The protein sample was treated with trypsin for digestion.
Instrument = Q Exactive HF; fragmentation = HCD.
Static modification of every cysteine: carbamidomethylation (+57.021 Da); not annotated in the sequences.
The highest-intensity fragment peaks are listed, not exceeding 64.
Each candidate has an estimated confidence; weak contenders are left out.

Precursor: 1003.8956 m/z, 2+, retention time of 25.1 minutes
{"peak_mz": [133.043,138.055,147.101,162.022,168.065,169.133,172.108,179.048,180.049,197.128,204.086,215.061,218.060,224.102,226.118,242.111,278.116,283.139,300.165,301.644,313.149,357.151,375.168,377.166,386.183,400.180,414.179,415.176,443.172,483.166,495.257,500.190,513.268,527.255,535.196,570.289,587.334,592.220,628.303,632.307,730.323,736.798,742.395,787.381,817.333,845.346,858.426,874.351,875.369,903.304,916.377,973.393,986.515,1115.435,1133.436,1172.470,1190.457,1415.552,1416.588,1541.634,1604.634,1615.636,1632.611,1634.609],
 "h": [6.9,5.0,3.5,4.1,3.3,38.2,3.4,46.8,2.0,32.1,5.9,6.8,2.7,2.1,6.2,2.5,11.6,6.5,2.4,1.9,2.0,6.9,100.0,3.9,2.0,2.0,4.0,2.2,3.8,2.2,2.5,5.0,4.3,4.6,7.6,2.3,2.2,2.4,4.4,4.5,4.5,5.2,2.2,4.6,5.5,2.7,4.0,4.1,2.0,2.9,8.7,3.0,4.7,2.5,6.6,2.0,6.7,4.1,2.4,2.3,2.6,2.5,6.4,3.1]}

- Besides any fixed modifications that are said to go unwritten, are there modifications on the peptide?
  Modifications to report: none.

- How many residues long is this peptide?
  20 residues long.

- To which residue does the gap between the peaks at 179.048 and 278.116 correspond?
  Gap of 99.068 observed, consistent with residue mass 99.068 for valine (V).

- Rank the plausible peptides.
  APGSSLGCGEGCGPQGCPVC - 0.99

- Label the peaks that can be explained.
  y3 = 375.168, y1 = 179.048, int. PV-CO = 169.133, int. PV = 197.128, y2 = 278.116, b10 = 916.377, y4 = 535.196, immonium C(cam) = 133.043, b13 = 1190.457, b12 = 1133.436, int. GPQ = 283.139, b17 = 1632.611, b3 = 226.118, y7 = 817.333, b8 = 730.323, b6 = 513.268, y8 = 874.351, b15 = 1415.552, int. GCPV = 414.179, int. CGPQ = 443.172, b11 = 973.393, int. GC = 218.060, b6-H2O = 495.257, int. PGS = 242.111, b12-H2O = 1115.435, y5 = 592.220, b7 = 570.289, int. PGS-H2O = 224.102, b4 = 313.149, b5 = 400.180

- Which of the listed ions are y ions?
  y1, y2, y3, y4, y5, y7 and y8.

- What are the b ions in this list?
  b3, b4, b5, b6, b7, b8, b10, b11, b12, b13, b15 and b17.

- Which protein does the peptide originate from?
  Mucin-2 (Fcgbp, E9Q9C6), residues 2195 to 2214 (not unique: other genes encoding it, 1).